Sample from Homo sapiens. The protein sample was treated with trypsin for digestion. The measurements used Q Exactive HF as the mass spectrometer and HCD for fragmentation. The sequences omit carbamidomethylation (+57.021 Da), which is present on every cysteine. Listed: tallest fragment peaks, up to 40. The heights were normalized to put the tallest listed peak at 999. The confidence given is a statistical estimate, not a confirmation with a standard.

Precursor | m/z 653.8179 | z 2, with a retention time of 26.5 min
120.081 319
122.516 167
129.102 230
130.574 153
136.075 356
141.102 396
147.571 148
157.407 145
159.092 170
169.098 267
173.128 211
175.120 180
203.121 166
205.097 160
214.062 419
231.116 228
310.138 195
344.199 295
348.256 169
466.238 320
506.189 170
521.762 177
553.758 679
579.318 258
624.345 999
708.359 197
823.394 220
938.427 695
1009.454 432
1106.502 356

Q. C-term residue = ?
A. Arginine, i.e. R.

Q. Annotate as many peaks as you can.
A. 938.43 = y7; 553.76 = y9++; 1009.45 = y8; 141.10 = int PA-CO; 1106.50 = y9; 136.08 = Y immonium; 466.24 = y3; 169.10 = int PA; 579.32 = y4; 823.39 = y6; 173.13 = a2; 708.36 = y5; 175.12 = y1

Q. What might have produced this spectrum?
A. LSPADDELYQR
Posterior probability: 99%

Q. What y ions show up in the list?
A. y1, y3, y4, y5, y6, y7, y8 and y9.

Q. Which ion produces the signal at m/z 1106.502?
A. Peak m/z 1106.502 -> y9: the last 9 residues (PADDELYQR), charge 1+.

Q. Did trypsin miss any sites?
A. There are none.

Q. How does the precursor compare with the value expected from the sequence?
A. With a calculated m/z of 653.8173, the error comes to +0.9 ppm.